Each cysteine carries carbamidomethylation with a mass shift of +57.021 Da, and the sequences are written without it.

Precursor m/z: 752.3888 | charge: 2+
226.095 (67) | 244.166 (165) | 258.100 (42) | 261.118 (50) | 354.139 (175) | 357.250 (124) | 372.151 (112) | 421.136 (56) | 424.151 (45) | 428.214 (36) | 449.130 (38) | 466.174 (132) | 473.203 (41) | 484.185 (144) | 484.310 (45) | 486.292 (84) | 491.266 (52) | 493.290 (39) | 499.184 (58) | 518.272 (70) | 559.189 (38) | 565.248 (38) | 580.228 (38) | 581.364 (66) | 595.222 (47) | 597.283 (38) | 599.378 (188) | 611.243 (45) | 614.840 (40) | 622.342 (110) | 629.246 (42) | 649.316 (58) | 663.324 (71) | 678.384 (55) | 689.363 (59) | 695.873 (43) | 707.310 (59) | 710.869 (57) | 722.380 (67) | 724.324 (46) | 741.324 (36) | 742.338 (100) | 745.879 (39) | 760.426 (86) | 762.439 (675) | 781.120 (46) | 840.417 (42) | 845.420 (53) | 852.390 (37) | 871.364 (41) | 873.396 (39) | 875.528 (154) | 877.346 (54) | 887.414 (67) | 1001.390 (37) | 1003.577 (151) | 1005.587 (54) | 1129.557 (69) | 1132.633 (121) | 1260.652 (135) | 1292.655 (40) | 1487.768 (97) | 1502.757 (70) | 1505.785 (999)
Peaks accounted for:
244.166  y2 +PK
357.250  y3 +I
486.292  y4 +E
599.378  y5 +L
762.439  y6 +Y
875.528  y7 +L
1003.577  y8 +Q
1132.633  y9 +E
372.151  b3 +ENQ
629.246  b5 +EQ
742.338  b6 +L
581.364  y5-18
493.290  y8-18(2+)
354.139  b3-18
611.243  b5-18
724.324  b6-18
Leading candidate: ENQEQLYLEIPK
Estimated confidence: confident, 99%
Modifications: none | Theoretical neutral mass: 1502.7617 Da | Mass error: +0.9 ppm | Backbone bonds with an ion: 8 of 11 | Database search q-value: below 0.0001 | Stretches of unproven order: E1-Q3, P11-K12

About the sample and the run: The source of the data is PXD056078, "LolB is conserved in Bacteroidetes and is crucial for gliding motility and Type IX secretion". In terms of species, the sample is from Flavobacterium johnsoniae. Membranes pelleted by ultracentrifugation, inner membrane solubilized with N-lauroylsarcosine; FASP trypsin digestion; nanoElute2 60 min gradient, C18 25 cm column; timsTOF Pro PASEF; PEAKS label-free quantification. Digestion enzyme: trypsin. Note that the instrument was timsTOF Pro.